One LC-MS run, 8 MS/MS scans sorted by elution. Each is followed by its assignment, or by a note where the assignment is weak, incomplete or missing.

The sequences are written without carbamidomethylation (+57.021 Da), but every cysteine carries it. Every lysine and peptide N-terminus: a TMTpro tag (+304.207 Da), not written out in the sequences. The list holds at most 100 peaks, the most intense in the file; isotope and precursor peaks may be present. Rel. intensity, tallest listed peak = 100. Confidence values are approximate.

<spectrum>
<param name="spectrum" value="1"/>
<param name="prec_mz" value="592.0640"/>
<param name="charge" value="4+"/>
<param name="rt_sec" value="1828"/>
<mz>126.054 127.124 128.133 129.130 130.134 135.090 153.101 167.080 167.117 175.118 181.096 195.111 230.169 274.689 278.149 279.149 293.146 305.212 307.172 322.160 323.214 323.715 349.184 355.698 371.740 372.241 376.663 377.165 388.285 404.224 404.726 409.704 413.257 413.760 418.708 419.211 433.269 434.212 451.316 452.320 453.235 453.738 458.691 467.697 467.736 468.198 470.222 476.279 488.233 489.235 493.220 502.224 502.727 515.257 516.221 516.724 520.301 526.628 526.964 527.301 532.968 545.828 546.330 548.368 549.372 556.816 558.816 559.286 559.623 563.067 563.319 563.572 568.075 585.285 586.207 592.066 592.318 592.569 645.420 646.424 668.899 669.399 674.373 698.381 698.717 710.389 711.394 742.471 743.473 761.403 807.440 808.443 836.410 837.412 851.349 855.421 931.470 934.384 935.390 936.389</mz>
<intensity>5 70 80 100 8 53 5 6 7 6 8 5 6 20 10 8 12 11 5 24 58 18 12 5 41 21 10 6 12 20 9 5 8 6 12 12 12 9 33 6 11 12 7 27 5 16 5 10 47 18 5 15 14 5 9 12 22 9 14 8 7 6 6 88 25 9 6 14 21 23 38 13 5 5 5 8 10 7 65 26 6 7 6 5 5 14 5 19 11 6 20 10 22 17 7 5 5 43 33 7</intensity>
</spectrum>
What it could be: {"QSPGSTS[Phospho]PKPPHTLSR": 0.65, "QSPGST[Phospho]SPKPPHTLSR": 0.20}
The peaks do not settle the modification site.
Annotated peaks under the best match:
127.124  reporter
128.133  reporter
129.130  reporter
130.134  reporter
175.118  y1+
305.212  intact tag
307.172  y5++
355.698  y6++
404.224  y7++
404.726  y7++ iso1
433.269  b1+
476.279  y4+
520.301  b2+
592.066  precursor++++
592.318  precursor++++ iso1
592.569  precursor++++ iso2
668.899  y9++
669.399  y9++ iso1
674.373  b4+
710.389  y6+
711.394  y6+ iso1
761.403  b5+
807.440  y7+
808.443  y7+ iso1
931.470  b7-H3PO4+

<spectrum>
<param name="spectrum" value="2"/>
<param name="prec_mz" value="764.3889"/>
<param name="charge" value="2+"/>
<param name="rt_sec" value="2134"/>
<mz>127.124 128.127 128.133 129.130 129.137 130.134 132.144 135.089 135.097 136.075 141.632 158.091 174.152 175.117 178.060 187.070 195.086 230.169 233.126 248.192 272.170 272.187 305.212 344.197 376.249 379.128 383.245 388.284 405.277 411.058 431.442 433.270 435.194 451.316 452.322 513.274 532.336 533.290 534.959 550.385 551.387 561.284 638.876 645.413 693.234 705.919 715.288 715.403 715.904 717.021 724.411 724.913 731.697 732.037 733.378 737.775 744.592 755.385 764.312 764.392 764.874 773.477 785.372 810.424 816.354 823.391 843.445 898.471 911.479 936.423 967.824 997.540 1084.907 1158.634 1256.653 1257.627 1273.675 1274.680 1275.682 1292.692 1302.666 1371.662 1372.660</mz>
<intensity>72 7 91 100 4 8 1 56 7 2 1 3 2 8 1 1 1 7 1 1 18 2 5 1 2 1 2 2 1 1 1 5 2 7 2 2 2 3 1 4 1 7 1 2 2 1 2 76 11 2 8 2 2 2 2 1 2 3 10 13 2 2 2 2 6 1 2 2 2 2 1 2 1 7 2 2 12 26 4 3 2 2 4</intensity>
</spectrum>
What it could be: {"QVLQSTQS[Phospho]PR": 0.80, "QVLQS[Phospho]TQSPR": 0.15}
The peaks do not settle the modification site.
Annotated peaks under the best match:
127.124  reporter
128.127  reporter
128.133  reporter
129.130  reporter
129.137  reporter
130.134  reporter
132.144  reporter
158.091  y1-NH3+
175.117  y1+
272.170  y2+
305.212  intact tag
405.277  a1+
433.270  b1+
532.336  b2+
645.413  b3+
715.403  precursor-H3PO4++
715.904  precursor-H3PO4++ iso1
755.385  precursor-H2O++
764.392  precursor++
773.477  b4+
898.471  y8-H3PO4+
997.540  y9-H3PO4+
1158.634  b8-H3PO4+

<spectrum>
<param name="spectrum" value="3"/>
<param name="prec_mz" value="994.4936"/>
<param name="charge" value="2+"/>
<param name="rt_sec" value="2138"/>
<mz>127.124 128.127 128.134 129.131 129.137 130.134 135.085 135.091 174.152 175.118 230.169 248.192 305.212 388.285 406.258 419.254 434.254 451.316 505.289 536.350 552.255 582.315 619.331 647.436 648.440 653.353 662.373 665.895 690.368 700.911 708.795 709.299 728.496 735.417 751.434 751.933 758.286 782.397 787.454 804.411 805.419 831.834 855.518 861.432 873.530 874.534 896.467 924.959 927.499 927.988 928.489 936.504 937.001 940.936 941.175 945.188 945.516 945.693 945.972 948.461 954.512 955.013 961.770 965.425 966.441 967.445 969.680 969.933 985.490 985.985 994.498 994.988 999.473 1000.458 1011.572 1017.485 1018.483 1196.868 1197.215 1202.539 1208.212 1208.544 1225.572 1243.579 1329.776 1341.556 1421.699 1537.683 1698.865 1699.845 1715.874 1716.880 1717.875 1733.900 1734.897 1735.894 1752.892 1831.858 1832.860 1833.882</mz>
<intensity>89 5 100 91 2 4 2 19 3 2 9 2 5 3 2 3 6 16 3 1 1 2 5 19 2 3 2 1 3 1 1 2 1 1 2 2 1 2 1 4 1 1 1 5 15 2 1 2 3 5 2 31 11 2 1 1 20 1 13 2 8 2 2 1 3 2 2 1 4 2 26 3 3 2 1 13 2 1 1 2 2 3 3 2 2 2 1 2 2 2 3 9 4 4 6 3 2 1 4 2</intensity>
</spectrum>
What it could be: {"EANANGSS[Phospho]PEPVK": 0.98}
Annotated peaks:
127.124  reporter
128.127  reporter
128.134  reporter
129.131  reporter
129.137  reporter
130.134  reporter
305.212  intact tag
406.258  a1+
434.254  b1+
451.316  y1+
505.289  b2+
619.331  b3+
647.436  y3+
648.440  y3+ iso1
662.373  a4+
690.368  b4+
804.411  b5+
805.419  b5+ iso1
855.518  y5-H2O+
861.432  b6+
873.530  y5+
874.534  y5+ iso1
945.516  precursor-H3PO4++
948.461  b7+
985.490  precursor-H2O++
985.985  precursor-H2O++ iso1
994.498  precursor++
1017.485  b8-H3PO4+
1018.483  b8-H3PO4+ iso1
1243.579  b10-H3PO4+
1341.556  b10+
1537.683  b12+

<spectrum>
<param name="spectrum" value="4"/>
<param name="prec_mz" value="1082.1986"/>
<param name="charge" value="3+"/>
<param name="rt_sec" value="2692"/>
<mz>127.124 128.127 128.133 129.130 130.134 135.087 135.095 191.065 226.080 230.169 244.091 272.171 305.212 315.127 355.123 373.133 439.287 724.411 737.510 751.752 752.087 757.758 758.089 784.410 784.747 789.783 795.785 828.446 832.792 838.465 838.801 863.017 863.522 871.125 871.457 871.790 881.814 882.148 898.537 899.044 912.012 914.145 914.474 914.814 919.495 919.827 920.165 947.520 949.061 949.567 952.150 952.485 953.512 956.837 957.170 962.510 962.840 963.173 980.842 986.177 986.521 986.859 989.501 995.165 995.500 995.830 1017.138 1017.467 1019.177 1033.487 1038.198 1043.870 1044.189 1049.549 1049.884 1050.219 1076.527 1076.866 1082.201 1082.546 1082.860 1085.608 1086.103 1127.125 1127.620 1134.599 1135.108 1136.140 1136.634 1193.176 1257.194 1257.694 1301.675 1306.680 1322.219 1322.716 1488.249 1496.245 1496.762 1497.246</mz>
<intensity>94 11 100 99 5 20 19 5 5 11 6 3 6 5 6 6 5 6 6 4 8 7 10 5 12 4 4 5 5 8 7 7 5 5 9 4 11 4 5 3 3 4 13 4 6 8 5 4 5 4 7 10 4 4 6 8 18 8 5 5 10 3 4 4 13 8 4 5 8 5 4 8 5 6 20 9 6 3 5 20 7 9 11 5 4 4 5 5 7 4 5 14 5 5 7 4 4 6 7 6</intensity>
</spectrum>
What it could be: {"KAS[Phospho]KTAENATSGETLEENEAGD": 0.85, "KASKT[Phospho]AENATSGETLEENEAGD": 0.15}
The peaks do not settle the modification site.
Annotated peaks under the best match:
127.124  reporter
128.127  reporter
128.133  reporter
129.130  reporter
130.134  reporter
191.065  y2+
244.091  y3-H2O+
305.212  intact tag
315.127  int AEN
373.133  y4-H2O+
439.287  b3-H3PO4++
737.510  b1+
863.017  b8-H3PO4++
863.522  b8-H3PO4++ iso1
898.537  b9-H3PO4++
899.044  b9-H3PO4++ iso1
912.012  b8++
947.520  b9++
949.061  b10-H3PO4++
949.567  b10-H3PO4++ iso1
1049.549  precursor-H3PO4+++
1049.884  precursor-H3PO4+++ iso1
1050.219  precursor-H3PO4+++ iso2
1076.527  precursor-NH3+++
1076.866  precursor-NH3+++ iso1
1082.201  precursor+++
1085.608  b13-H3PO4++
1086.103  b13-H3PO4++ iso1
1134.599  b13++
1135.108  b13++ iso1
1136.140  b14-H3PO4++
1136.634  b14-H3PO4++ iso1
1257.194  b16-H3PO4++
1257.694  b16-H3PO4++ iso1

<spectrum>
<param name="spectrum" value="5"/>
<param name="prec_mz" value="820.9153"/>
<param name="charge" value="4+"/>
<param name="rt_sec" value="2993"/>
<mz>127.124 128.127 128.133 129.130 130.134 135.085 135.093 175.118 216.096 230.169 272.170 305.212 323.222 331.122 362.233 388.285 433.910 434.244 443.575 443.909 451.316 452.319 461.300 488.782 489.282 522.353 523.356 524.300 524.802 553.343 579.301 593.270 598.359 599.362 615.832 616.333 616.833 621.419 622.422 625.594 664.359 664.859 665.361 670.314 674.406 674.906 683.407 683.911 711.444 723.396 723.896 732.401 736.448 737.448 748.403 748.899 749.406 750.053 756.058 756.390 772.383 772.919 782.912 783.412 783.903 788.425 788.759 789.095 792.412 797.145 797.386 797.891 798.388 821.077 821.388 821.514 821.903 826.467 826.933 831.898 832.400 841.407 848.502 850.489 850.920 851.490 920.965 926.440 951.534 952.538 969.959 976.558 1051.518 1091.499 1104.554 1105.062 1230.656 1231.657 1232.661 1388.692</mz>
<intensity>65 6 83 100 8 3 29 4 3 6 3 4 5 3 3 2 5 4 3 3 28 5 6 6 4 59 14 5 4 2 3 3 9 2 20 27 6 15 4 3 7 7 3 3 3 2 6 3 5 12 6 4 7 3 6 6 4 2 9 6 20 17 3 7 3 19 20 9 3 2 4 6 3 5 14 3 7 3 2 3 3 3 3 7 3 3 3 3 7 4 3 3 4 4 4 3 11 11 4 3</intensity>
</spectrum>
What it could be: {"GVHIHQAGGS[Phospho]PPASSTSSSSLTNDVAK": 0.99}
Annotated peaks:
127.124  reporter
128.127  reporter
128.133  reporter
129.130  reporter
130.134  reporter
216.096  int TN
305.212  intact tag
331.122  int TND
362.233  b1+
451.316  y1+
452.319  y1+ iso1
461.300  b2+
488.782  b6++
489.282  b6++ iso1
522.353  y2+
523.356  y2+ iso1
524.300  b7++
524.802  b7++ iso1
598.359  b3+
599.362  b3+ iso1
615.832  b10-H3PO4++
616.333  b10-H3PO4++ iso1
616.833  b10-H3PO4++ iso2
621.419  y3+
622.422  y3+ iso1
664.359  b11-H3PO4++
664.859  b11-H3PO4++ iso1
665.361  b11-H3PO4++ iso2
711.444  b4+
736.448  y4+
737.448  y4+ iso1
748.403  b13-H3PO4++
748.899  b13-H3PO4++ iso1
749.406  b13-H3PO4++ iso2
797.386  b13++
797.891  b13++ iso1
798.388  b13++ iso2
831.898  b14-H2O++
832.400  b14-H2O++ iso1
848.502  b5+
850.489  y5+
851.490  y5+ iso1
926.440  b16-NH3++
951.534  y6+
952.538  y6+ iso1
976.558  b6+
1230.656  b10-H3PO4+
1231.657  b10-H3PO4+ iso1
1232.661  b10-H3PO4+ iso2

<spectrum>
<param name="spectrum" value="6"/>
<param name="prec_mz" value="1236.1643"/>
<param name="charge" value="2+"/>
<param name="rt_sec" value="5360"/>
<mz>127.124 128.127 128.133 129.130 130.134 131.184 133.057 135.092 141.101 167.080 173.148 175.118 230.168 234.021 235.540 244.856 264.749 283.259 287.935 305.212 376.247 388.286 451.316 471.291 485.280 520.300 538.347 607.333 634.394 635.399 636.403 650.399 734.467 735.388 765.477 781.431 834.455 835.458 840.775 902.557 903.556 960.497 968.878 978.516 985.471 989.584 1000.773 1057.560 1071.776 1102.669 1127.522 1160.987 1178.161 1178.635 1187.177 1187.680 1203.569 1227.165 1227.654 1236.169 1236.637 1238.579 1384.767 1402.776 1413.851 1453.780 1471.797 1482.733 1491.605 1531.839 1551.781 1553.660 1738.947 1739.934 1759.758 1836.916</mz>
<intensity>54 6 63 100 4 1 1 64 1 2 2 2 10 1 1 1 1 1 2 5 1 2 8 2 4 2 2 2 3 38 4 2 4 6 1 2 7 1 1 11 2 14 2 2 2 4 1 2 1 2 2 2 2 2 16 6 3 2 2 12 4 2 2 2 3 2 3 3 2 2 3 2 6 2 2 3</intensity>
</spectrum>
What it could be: {"GGTSQVGS[Phospho]PTLLSPAVPSK": 0.98}
Annotated peaks:
127.124  reporter
128.127  reporter
128.133  reporter
129.130  reporter
130.134  reporter
305.212  intact tag
451.316  y1+
520.300  b3+
538.347  y2+
607.333  b4+
635.399  y3+
636.403  y3+ iso1
734.467  y4+
735.388  b5+
834.455  b6+
835.458  b6+ iso1
902.557  y6+
903.556  y6+ iso1
960.497  b8-H3PO4+
989.584  y7+
1102.669  y8+
1187.177  precursor-H3PO4++
1187.680  precursor-H3PO4++ iso1
1227.165  precursor-H2O++
1236.169  precursor++
1384.767  b12-H3PO4+
1413.851  y11+
1471.797  b13-H3PO4+
1482.733  b12+
1738.947  b16-H3PO4+
1836.916  b16+

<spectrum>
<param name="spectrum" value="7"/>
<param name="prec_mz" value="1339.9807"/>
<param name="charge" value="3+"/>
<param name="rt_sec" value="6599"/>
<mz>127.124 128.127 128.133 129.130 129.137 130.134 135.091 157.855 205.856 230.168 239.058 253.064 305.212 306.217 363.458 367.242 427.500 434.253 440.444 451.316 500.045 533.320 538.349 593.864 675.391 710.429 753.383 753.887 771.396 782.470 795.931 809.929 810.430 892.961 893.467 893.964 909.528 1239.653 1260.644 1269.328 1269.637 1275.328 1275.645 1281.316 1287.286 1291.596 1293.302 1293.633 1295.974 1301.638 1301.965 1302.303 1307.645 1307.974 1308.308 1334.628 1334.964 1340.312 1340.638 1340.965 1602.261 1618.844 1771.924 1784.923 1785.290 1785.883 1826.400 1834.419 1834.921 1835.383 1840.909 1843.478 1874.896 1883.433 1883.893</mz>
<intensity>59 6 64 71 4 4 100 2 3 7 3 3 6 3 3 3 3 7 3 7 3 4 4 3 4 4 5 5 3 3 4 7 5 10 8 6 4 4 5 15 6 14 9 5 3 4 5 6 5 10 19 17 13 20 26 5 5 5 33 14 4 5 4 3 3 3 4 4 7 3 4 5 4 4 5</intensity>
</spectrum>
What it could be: {"EVAATEEDVTRLPS[Phospho]PTS[Phospho]PFSSLSQDQAATSK": 0.50, "EVAATEEDVTRLPS[Phospho]PTSPFS[Phospho]SLSQDQAATSK": 0.15, "EVAATEEDVTRLPS[Phospho]PTSPFSS[Phospho]LSQDQAATSK": 0.15}
The peaks do not settle the modification site.
Annotated peaks under the best match:
127.124  reporter
128.127  reporter
128.133  reporter
129.130  reporter
129.137  reporter
130.134  reporter
305.212  intact tag
367.242  int RLP
434.253  b1+
451.316  y1+
533.320  b2+
538.349  y2+
675.391  b4+
710.429  y4+
753.383  b11++
753.887  b11++ iso1
809.929  b12++
810.430  b12++ iso1
892.961  b14-H3PO4++
893.467  b14-H3PO4++ iso1
893.964  b14-H3PO4++ iso2
909.528  y6+
1239.653  y9+
1618.844  b12+
1784.923  b14-H3PO4+

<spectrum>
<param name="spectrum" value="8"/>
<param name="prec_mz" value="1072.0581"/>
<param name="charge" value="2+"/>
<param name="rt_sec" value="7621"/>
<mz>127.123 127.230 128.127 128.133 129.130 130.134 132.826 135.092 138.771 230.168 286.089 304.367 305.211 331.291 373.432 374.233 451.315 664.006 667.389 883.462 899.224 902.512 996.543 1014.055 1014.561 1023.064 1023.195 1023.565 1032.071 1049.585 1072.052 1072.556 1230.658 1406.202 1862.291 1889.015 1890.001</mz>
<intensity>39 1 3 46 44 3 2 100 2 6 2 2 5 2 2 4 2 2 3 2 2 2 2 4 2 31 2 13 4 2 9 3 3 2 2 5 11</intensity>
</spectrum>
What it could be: {"S[Phospho]LTNLSFLTDSEK": 0.95}
Annotated peaks:
127.123  reporter
128.127  reporter
128.133  reporter
129.130  reporter
130.134  reporter
305.211  intact tag
451.315  y1+
667.389  y3+
883.462  y5+
902.512  b6-H3PO4+
996.543  y6+
1023.064  precursor-H3PO4++
1023.565  precursor-H3PO4++ iso1
1049.585  b7-H3PO4+
1072.052  precursor++
1072.556  precursor++ iso1

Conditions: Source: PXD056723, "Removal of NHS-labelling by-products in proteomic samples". Species in the dataset: Homo sapiens and Bos taurus. The study develops a post-labelling treatment to reverse over-labelling of serine, threonine and tyrosine residues by NHS-ester isobaric (TMT) reagents, aiming to improve identification and quantitation. A BSA/casein digest was treated with methanol, ammonium hydroxide, hydroxylamine or methylamine, and TMTpro-labelled Expi293 human cell peptides were quenched with Tris, hydroxylamine or methylamine, then pooled and phospho-enriched to test compatibility with phosphopeptides. Sample details: strain: Expi293; material: cell line tryptic peptides; treatment: pooled quench conditions; extract: phosphopeptide enriched (Zr IMAC); pooled channels: Tris, hydroxylamine, methylamine quench. enzyme=trypsin. MS2 spectra: HCD, acquired on Orbitrap Ascend.